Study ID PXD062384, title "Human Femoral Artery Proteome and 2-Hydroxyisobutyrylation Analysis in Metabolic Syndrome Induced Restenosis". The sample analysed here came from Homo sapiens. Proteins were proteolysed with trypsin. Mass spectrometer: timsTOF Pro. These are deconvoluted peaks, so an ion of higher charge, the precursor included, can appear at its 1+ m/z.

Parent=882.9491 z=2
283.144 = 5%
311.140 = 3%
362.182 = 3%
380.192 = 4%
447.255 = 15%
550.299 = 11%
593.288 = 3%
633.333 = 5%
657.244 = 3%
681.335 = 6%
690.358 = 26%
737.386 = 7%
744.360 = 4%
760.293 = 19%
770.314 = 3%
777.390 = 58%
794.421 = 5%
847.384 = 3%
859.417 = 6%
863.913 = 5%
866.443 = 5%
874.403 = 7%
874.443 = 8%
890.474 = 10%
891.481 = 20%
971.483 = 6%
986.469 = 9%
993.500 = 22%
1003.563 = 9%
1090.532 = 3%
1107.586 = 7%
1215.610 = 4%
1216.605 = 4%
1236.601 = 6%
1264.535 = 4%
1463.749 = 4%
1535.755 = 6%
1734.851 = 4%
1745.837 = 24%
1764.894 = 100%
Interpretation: HEIAVMLLEGGANPDAK
Confidence in the match: 90%
Other contenders: n/a
Formula: C76H125N21O25S | Calculated monoisotopic mass: 1763.8876 Da | Precursor error: -2.2 ppm | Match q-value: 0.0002 | From protein: 26S proteasome non-ATPase regulatory subunit 10 (PSMD10, O75832) | Protein positions: 119-135 | Species: Homo sapiens | Stretches of unproven order: H1-I3, A4-V5, L8-K17
Peak identities: 1764.894 p+, 550.299 b5+, 874.443 p-NH3++, 681.335 b6+, 971.483 y10+, 794.421 b7+, 380.192 b3+, 1216.605 y12+ M+1, 1215.610 y12+, 362.182 b3-H2O+